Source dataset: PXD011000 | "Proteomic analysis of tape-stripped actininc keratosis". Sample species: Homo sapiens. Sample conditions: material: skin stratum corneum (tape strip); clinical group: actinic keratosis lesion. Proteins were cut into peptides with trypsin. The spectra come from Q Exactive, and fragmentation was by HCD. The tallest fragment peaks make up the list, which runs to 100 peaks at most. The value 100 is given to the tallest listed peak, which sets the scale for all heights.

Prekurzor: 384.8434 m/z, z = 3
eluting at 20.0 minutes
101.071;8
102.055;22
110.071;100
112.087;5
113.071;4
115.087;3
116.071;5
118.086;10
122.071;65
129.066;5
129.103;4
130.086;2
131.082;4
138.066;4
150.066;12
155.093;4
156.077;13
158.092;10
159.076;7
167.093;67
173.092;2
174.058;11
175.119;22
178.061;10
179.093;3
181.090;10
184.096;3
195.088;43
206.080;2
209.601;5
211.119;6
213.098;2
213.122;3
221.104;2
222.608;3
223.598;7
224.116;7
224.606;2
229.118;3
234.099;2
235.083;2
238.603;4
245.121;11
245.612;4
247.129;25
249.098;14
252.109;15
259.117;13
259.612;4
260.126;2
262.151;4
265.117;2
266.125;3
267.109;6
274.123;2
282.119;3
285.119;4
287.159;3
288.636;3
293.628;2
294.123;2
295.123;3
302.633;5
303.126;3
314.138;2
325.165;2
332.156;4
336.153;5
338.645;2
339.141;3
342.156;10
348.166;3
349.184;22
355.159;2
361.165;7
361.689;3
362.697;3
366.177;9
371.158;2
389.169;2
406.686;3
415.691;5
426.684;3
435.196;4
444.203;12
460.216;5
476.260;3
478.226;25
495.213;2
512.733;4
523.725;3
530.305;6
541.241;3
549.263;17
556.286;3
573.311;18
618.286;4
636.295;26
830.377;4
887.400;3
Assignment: AGHGH[+57.0215]SAESSR (good)
Modified residues: carbamidomethylation on H5
Theoretical neutral mass: 1151.5068 Da
Share of listed intensity explained: 44%
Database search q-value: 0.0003
From protein: Filaggrin (FLG, P20930)
Neutral mass: 1151.508 Da
Stretches of unproven order: none
Peaks accounted for: [(175.119, "y1"), (262.151, "y2"), (349.184, "y3"), (478.226, "y4"), (549.263, "y5"), (636.295, "y6"), (830.377, "y7"), (415.691, "y7++"), (887.400, "y8"), (444.203, "y8++"), (512.733, "y9++"), (342.156, "y9+++"), (541.241, "y10++"), (361.165, "y10+++"), (129.066, "b2"), (266.125, "b3"), (259.117, "b5++"), (302.633, "b6++"), (158.092, "y1-NH3"), (245.121, "y2-NH3"), (332.156, "y3-NH3"), (460.216, "y4-H2O"), (618.286, "y6-H2O"), (406.686, "y7-H2O++"), (435.196, "y8-H2O++"), (293.628, "b6-H2O++"), (101.071, "a2"), (252.109, "internal-GHG"), (339.141, "internal-GH[+57.0215]S"), (389.169, "internal-HGH[+57.0215]"), (102.055, "Imm-E"), (110.071, "Imm-H"), (112.087, "Imm-R-NH3")]